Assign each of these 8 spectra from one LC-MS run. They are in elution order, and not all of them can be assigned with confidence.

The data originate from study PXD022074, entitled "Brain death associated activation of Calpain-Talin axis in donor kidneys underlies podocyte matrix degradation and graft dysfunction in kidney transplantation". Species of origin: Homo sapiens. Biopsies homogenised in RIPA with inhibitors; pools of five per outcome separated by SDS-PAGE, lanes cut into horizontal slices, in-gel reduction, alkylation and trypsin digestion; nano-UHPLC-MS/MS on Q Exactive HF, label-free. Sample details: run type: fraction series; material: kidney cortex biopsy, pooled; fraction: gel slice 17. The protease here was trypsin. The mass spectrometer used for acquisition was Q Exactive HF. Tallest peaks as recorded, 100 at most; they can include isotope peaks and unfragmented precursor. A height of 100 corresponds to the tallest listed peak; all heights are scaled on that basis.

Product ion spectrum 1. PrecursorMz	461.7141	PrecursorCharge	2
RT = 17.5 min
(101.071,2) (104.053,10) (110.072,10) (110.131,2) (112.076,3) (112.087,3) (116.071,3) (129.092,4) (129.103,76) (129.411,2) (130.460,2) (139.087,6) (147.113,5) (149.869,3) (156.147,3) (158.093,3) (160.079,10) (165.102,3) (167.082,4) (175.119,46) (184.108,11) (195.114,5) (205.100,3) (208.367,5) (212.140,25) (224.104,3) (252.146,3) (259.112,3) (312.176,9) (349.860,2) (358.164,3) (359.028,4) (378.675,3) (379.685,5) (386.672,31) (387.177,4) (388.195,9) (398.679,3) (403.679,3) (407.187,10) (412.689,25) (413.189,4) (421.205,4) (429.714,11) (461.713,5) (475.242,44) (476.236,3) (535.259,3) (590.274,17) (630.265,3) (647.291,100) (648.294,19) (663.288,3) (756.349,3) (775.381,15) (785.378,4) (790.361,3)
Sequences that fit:
1. M[Oxidation]KGDYHR	0.99
Theoretical neutral mass: 921.4127 Da; Intensity explained: 55%; From protein: 14-3-3 protein epsilon (YWHAE, P62258); Neutral mass: 921.414 Da; Residues whose order the peaks leave open: none
Peak assignments:
104.053	imm. M
110.072	imm. H
112.087	imm. R-NH3
158.093	y1-NH3
175.119	y1
212.140	b2-CH4SO
259.112	b2-NH3
312.176	y2
379.685	y6-NH3^2
388.195	y6^2
429.714	precursor-CH4SO^2
461.713	precursor^2
475.242	y3
590.274	y4
630.265	y5-NH3
647.291	y5
648.294	y5 M+1
775.381	y6

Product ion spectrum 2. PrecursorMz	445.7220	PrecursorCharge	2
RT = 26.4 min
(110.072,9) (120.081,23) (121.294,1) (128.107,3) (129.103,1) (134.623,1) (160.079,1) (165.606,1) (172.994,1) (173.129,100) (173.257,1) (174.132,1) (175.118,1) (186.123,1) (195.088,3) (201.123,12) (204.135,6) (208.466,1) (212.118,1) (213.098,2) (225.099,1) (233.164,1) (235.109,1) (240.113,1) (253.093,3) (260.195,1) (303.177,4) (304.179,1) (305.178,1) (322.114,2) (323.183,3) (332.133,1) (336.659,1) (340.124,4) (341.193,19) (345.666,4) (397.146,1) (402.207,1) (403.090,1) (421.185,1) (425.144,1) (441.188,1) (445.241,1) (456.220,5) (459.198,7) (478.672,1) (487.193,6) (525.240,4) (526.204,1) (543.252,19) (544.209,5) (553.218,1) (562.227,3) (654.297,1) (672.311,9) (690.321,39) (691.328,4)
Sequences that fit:
1. SLFSDHGK	0.99
Theoretical neutral mass: 889.4294 Da; Intensity explained: 87%; From protein: Histamine N-methyltransferase (HNMT, P50135); Neutral mass: 889.429 Da; Residues whose order the peaks leave open: G7-K8
Peak assignments:
110.072	imm. H
120.081	imm. F
129.103	y1-H2O
173.129	a2
174.132	a2 M+1
186.123	y2-H2O
195.088	int(HG)
201.123	b2
204.135	y2
225.099	int(DH-CO)
235.109	int(FS)
253.093	int(DH)
322.114	int(SDH-H2O)
323.183	y3-H2O
336.659	y6-H2O^2
340.124	int(SDH)
341.193	y3
345.666	y6^2
397.146	int(SDHG)
402.207	y7^2
456.220	y4
487.193	int(FSDH)
525.240	y5-H2O
543.252	y5
672.311	y6-H2O
690.321	y6
691.328	y6 M+1

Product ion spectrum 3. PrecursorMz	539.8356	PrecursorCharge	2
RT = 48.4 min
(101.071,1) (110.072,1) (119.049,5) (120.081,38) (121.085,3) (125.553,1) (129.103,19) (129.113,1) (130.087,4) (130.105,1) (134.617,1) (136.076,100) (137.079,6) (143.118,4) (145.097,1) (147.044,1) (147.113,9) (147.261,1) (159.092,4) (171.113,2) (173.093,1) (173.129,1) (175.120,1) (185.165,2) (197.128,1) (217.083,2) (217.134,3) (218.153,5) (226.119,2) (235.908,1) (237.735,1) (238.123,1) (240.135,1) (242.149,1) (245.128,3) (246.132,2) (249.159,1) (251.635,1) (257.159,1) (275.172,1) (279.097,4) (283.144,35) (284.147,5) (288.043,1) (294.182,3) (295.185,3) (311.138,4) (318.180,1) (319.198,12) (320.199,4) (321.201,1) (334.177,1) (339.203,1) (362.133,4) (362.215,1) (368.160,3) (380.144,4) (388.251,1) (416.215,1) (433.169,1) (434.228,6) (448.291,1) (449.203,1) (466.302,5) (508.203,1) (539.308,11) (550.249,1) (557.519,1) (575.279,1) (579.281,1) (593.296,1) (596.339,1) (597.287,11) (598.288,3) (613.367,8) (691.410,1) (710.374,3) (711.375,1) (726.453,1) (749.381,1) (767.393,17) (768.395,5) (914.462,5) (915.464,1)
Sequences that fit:
1. [Gln->pyro-Glu]-QLKLPQIQK	0.90
Theoretical neutral mass: 1077.6546 Da; Intensity explained: 13%; From protein: Charged multivesicular body protein 2a (CHMP2A, O43633); Neutral mass: 1077.657 Da; Residues whose order the peaks leave open: Q1-K3, P5-Q6
Peak assignments:
101.071	imm. Q
129.103	y1-H2O
130.087	y1-NH3
130.105	y1-H2O M+1
147.113	y1
197.128	a2
257.159	y2-H2O
275.172	y2
388.251	y3
448.291	b4-H2O
466.302	b4
596.339	y5-NH3
613.367	y5
691.410	b6
726.453	y6

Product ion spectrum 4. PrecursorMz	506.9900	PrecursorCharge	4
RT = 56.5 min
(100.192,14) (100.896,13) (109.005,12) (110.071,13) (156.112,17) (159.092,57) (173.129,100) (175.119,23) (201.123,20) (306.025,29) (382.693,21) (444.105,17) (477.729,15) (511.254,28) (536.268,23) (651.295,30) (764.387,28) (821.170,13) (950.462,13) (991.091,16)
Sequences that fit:
1. SIMEPMSLDAWLDSHHR	0.90
Theoretical neutral mass: 2023.9244 Da; Intensity explained: 71%; From protein: 3-hydroxyanthranilate 3,4-dioxygenase (HAAO, P46952); Neutral mass: 2023.931 Da; Residues whose order the peaks leave open: S1-I2, M3-D9, S14-H16
Peak assignments:
110.071	imm. H
159.092	imm. W
173.129	a2
175.119	y1
201.123	b2
382.693	y6^2
511.254	y8^2
536.268	y4
651.295	y5
764.387	y6
950.462	y7

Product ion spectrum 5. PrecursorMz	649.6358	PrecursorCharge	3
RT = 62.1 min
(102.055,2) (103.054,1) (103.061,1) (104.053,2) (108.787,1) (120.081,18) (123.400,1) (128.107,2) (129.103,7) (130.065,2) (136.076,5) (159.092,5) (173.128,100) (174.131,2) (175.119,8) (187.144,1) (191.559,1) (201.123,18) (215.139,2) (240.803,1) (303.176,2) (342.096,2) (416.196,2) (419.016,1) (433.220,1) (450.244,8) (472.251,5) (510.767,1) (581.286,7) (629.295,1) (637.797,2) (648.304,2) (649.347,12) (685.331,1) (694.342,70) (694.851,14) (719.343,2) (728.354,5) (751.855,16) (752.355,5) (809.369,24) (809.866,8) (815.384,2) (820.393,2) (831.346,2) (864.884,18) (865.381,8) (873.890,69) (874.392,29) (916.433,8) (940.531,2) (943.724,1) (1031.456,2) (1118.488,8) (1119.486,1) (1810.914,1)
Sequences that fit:
1. SLEDDIRSDTSFMFQR	0.99
Theoretical neutral mass: 1945.8840 Da; Intensity explained: 85%; From protein: Annexin A4 (ANXA4, P09525); Neutral mass: 1945.886 Da; Residues whose order the peaks leave open: S1-L2
Peak assignments:
102.055	imm. E
104.053	imm. M
120.081	imm. F
173.128	a2
174.131	a2 M+1
175.119	y1
201.123	b2
303.176	y2
433.220	y3-NH3
450.244	y3
472.251	int(DIRS)
581.286	y4
637.797	y10^2
685.331	y11-H2O^2
694.342	y11^2
728.354	y5
751.855	y12^2
752.355	y12^2 M+1
809.369	y13^2
809.866	y13^2 M+1
815.384	y6
864.884	y14-H2O^2
865.381	y14-H2O^2 M+1
873.890	y14^2
874.392	y14^2 M+1
916.433	b8
1031.456	b9
1118.488	y9
1119.486	y9 M+1

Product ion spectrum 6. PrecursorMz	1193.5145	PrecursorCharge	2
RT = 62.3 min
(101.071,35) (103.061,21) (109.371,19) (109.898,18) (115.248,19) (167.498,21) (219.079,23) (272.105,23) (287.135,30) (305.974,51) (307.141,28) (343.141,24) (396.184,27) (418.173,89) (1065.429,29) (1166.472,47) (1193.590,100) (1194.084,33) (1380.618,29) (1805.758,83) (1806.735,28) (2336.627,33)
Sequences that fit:
1. MSAQVPM[Oxidation]NMTITGC[Carbamidomethyl]MMTFYR	0.50
2. MSAQVPMNM[Oxidation]TITGC[Carbamidomethyl]MMTFYR	0.35
From protein: Sideroflexin-1 (SFXN1, Q9H9B4); Neutral mass: 2385.014 Da
Peak assignments, assuming the first:
101.071	imm. Q
219.079	b2
272.105	b3-H2O
287.135	int(SAQ)
418.173	b4
1065.429	y8
1166.472	y9
1380.618	y11

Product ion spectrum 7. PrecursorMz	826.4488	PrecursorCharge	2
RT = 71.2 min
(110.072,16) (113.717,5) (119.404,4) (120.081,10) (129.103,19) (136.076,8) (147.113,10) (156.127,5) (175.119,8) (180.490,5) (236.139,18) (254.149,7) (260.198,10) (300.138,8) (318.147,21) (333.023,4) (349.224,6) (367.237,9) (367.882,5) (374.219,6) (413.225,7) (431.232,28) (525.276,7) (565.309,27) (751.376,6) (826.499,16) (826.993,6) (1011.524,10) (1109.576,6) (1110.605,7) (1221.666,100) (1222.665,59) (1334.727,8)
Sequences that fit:
1. [Acetyl]-M[Oxidation]KLPIFIADAFTAR	0.90
Theoretical neutral mass: 1650.8804 Da; Intensity explained: 64%; From protein: Phenazine biosynthesis-like domain-containing protein (PBLD, P30039); Neutral mass: 1650.883 Da; Residues whose order the peaks leave open: M1-K2, P4-I5, F6-I7, A8-D9, A10-A13
Peak assignments:
120.081	imm. F
175.119	y1
254.149	b2-CH4SO
300.138	b2-H2O
318.147	b2
367.237	b3-CH4SO
413.225	b3-H2O
431.232	b3
565.309	y5
751.376	y7
1011.524	y9
1221.666	y11
1222.665	y11 M+1

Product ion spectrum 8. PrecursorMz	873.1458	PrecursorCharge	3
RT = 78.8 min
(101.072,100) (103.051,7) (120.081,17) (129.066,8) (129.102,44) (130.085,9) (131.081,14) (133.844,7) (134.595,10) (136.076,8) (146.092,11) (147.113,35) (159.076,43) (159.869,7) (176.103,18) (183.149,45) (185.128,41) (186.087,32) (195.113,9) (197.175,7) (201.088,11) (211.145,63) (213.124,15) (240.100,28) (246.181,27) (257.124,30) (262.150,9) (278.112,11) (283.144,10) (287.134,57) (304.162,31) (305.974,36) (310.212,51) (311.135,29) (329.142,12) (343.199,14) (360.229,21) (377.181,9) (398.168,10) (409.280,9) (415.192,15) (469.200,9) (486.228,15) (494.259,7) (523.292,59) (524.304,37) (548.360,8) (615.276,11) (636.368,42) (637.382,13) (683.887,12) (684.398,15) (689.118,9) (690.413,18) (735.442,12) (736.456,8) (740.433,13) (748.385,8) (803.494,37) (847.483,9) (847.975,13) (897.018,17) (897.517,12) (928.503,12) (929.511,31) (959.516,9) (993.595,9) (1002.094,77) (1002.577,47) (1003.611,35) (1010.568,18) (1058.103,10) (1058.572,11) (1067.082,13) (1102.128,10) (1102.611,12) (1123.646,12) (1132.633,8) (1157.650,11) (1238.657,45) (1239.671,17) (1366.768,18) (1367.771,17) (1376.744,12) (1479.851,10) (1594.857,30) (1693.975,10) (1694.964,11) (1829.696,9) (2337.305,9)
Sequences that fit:
1. TGQQAEPLVVDLKDLFQVIYNVK	0.99
Theoretical neutral mass: 2616.4163 Da; Intensity explained: 65%; From protein: Disabled homolog 2 (DAB2, P98082); Neutral mass: 2616.416 Da; Residues whose order the peaks leave open: T1-G2, P7-L8, F16-Q17
Peak assignments:
101.072	imm. Q
120.081	imm. F
129.102	y1-H2O
130.085	y1-NH3
131.081	a2
136.076	imm. Y
147.113	y1
159.076	b2
183.149	int(PL-CO)
186.087	int(GQ)
201.088	int(AE)
211.145	int(PL)
246.181	y2
257.124	int(QQ)
262.150	y4^2
278.112	int(YN)
287.134	b3
310.212	int(PLV)
343.199	y3-NH3
360.229	y3
377.181	int(YNV)
398.168	b4-NH3
409.280	int(PLVV)
415.192	b4
469.200	b5-NH3
486.228	b5
523.292	y4
524.304	int(PLVVD)
615.276	b6
636.368	y5
683.887	y11^2
735.442	y6
740.433	y12^2
847.483	y14^2
897.018	y15^2
897.517	y15^2 M+1
1002.094	y17^2
1010.568	y8
1058.103	y18-NH3^2
1102.128	y19^2
1123.646	y9
1157.650	y20-NH3^2
1238.657	y10
1366.768	y11
1367.771	y11 M+1
1479.851	y12
1594.857	y13
1693.975	y14
1694.964	y14 M+1